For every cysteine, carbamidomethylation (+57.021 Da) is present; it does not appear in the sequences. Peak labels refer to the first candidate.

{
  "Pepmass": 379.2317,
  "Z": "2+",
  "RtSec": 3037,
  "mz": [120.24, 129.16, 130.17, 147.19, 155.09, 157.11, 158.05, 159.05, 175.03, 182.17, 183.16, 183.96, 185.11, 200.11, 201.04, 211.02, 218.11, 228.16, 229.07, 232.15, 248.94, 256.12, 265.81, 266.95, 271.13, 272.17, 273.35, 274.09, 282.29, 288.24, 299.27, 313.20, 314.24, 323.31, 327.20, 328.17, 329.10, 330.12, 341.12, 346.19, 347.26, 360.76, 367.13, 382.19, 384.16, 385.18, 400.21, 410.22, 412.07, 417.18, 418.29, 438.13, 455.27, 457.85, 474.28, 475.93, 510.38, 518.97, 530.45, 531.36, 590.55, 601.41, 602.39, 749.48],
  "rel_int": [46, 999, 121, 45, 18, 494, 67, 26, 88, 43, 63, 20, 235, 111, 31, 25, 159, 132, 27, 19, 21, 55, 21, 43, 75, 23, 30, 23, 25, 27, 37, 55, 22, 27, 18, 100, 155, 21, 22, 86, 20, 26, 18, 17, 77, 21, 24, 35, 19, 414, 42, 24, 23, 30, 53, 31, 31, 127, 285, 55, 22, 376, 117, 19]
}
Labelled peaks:
ion	m/z
y1+	147.19
y2+	218.11
y3+	346.19
y4+	417.18
y5+	530.45
y6+	601.41
b1+	157.11
b2+	228.16
y3-H2O+	328.17
y3-NH3+	329.10
y4-NH3+	400.21
b3-H2O+	323.31
a1+	129.16
a3+	313.20
a2+ or y2-H2O+	200.11
y4+ isotope	418.29
y5+ isotope	531.36
y6+ isotope	602.39
Leading candidate: (+43.01)-IALAQAK
Reliability: good
Close rivals: -
PTMs: carbamylation on the N-terminus
Elemental formula: C33H60N10O10
Monoisotopic mass: 756.4494 Da
Precursor error: -0.7 ppm
Backbone bonds with an ion: 6 of 6
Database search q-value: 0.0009
Protein: Polyribonucleotide nucleotidyltransferase (pnp, A9W8P8)
Precursor neutral mass: 756.449 Da
Order taken from the database: none

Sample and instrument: This one is from Methylorubrum extorquens PA1. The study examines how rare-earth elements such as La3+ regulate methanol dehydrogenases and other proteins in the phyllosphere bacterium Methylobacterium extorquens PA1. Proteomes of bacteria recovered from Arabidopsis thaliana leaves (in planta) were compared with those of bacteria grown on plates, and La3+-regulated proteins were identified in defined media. The sample: strain: PA1; material: bacterial cells. Digest: trypsin. Peptides were fragmented with HCD and the spectra were recorded on Orbitrap Fusion. Fragment m/z values are accurate only to about 0.5.